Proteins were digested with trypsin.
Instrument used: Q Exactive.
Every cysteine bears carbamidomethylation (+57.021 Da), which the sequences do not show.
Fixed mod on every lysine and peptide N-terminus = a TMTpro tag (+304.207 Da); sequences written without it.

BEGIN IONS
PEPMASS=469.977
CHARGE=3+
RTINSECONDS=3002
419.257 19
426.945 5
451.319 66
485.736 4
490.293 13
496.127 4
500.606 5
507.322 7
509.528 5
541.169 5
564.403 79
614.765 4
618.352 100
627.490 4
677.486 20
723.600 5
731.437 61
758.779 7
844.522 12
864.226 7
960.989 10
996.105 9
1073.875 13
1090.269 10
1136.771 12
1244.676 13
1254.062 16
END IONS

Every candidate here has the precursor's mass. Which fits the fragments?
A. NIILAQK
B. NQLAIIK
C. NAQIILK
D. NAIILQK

C
How many b and y ions does each candidate match? 2 for A, 6 for B, 8 for C and 3 for D.

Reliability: 0.99
Fragment annotation: 419.26 -> b1 | 451.32 -> y1 | 490.29 -> b2 | 564.40 -> y2 | 618.35 -> b3 | 677.49 -> y3 | 731.44 -> b4 | 844.52 -> b5